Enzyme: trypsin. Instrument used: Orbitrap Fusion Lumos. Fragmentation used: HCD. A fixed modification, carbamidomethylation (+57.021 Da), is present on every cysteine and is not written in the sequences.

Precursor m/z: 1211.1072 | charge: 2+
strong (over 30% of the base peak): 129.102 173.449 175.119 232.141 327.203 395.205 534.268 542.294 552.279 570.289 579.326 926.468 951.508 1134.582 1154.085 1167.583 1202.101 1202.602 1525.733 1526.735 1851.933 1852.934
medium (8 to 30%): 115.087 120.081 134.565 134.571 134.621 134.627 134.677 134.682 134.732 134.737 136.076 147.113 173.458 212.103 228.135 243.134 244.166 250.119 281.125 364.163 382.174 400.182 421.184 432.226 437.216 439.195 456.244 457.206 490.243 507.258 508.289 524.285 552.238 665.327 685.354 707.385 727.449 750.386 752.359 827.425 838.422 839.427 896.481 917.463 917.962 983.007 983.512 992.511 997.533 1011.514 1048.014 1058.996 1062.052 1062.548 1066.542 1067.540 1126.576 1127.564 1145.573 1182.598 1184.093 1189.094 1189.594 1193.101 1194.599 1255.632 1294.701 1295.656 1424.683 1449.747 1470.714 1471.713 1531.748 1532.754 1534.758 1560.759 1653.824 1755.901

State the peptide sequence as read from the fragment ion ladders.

The precursor at m/z 1211.1072, charge 2+, has a neutral mass of 2420.200 Da.

Beginning at water plus a proton (19.018), read the y ions from the C-terminus:
y1 175.119: +156.101 = R
y2 232.141: +57.022 = G
y3 395.205: +163.064 = Y
y4 508.289: +113.084 = L/I
y5 579.326: +71.037 = A
y6 707.385: +128.059 = Q
y7 838.422: +131.037 = M
y8 951.508: +113.086 = L/I
y9 1066.542: +115.034 = D
y10 1167.583: +101.041 = T
y11 1295.656: +128.073 = Q
y12 1424.683: +129.027 = E
y13 1525.733: +101.050 = T
y14 1653.824: +128.091 = K
y16 1851.933: +198.109 = a gap consistent with P + T
Intact peptide (MH+) less the final y ion: 569.27 = an unresolved gap

b ions read from the N-terminal end; the starting point is a proton (1.007):
b 212.103: +211.096 = a gap consistent with N + P
b 400.182: +188.079 = a gap consistent with G + M, or S + T
b 457.206: +57.024 = G
b 570.289: +113.083 = L/I
b 896.481: +326.192 = an unresolved gap
b 997.533: +101.052 = T
b 1126.576: +129.043 = E
b 1470.714: +344.138 = an unresolved gap

Partial sequence: <211.096><188.079>GL<198.109>KTEQTDLMQALYGR. Mass does not tell L from I, so L stands for either.

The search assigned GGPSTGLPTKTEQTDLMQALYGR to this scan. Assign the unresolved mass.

GGP accounts for the 211.096 gap (calc. 211.096).
ST accounts for the 188.079 gap (calc. 188.080).
PT accounts for the 198.109 gap (calc. 198.100).
Calculated mass 2420.201 Da; observed 2420.200 Da.

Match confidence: 0.99
Marked peaks: 136.076 imm Y, 175.119 y1, 212.103 b3, 232.141 y2, 281.125 b4-H2O, 327.203 PTK internal, 382.174 b5-H2O, 395.205 y3, 400.182 b5, 439.195 b6-H2O, 456.244 PSTGL internal, 457.206 b6, 508.289 y4, 542.294 a7, 552.279 b7-H2O, 570.289 b7, 579.326 y5, 685.354 PTKTEQ internal, 707.385 y6, 750.386 b9-H2O, 827.425 y14²⁺, 838.422 y7, 839.427 y7 M+1, 896.481 b10, 917.463 y16-H2O²⁺, 917.962 y16-NH3²⁺, 926.468 y16²⁺, 951.508 y8, 983.007 y17²⁺, 997.533 b11, 1011.514 y18²⁺, 1062.052 y19²⁺, 1062.548 y19²⁺ M+1, 1066.542 y9, 1067.540 y9 M+1, 1126.576 b12, 1145.573 y21-NH3²⁺, 1154.085 y21²⁺, 1167.583 y10, 1182.598 y22²⁺, 1202.101 parent-H2O²⁺, 1202.602 parent-NH3²⁺, 1295.656 y11, 1424.683 y12, 1470.714 b15, 1471.713 b15 M+1, 1525.733 y13, 1526.735 y13 M+1, 1653.824 y14, 1851.933 y16, 1852.934 y16 M+1